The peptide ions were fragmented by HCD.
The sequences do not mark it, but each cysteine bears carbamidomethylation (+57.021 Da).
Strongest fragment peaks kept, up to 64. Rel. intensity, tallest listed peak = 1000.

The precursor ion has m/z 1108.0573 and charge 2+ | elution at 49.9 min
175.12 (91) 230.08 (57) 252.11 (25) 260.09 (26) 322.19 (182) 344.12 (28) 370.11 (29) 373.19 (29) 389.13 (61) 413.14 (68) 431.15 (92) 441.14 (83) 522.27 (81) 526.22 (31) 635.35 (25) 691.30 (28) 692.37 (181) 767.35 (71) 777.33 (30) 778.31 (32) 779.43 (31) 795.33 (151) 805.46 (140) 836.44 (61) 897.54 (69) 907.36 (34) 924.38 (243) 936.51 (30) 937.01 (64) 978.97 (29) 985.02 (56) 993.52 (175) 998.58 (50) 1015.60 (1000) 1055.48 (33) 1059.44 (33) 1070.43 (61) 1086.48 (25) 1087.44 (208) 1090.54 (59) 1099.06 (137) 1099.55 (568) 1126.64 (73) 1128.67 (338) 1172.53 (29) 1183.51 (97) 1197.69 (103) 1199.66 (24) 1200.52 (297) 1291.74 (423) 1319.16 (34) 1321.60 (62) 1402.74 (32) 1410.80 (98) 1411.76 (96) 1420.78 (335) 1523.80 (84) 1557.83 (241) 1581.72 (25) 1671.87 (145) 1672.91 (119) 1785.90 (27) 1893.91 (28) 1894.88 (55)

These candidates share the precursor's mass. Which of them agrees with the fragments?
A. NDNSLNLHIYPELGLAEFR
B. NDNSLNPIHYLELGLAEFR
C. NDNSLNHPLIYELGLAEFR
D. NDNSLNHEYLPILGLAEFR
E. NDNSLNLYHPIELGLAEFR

D, peptide NDNSLNHEYLPILGLAEFR. A count of matched b and y ions gives 16 for A, 16 for B, 18 for C, 24 for D and 16 for E.

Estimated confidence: 0.99
Identified fragments: 1015.60 (y9), 1099.55 (prec-NH3^2), 1291.74 (y11), 1128.67 (y10), 1420.78 (y12), 1200.52 (b10), 924.38 (b8), 1557.83 (y13), 1087.44 (b9), 322.19 (y2), 692.37 (y6), 993.52 (y17^2), 795.33 (b7), 1671.87 (y14), 805.46 (y7), 1099.06 (prec-H2O^2), 1183.51 (b10-NH3), 431.15 (b4), 175.12 (y1), 522.27 (y4), 767.35 (a7), 413.14 (b4-H2O), 937.01 (y16^2 M+1), 836.44 (y14^2), 1070.43 (b9-NH3), 230.08 (b2), 985.02 (y17-NH3^2), 907.36 (b8-NH3), 1059.44 (a9), 778.31 (b7-NH3), 779.43 (y13^2), 526.22 (b5-H2O), 936.51 (y16^2), 777.33 (b7-H2O), 1172.53 (a10), 344.12 (b3), 1893.91 (b17), 635.35 (y5), 252.11 (int. NH)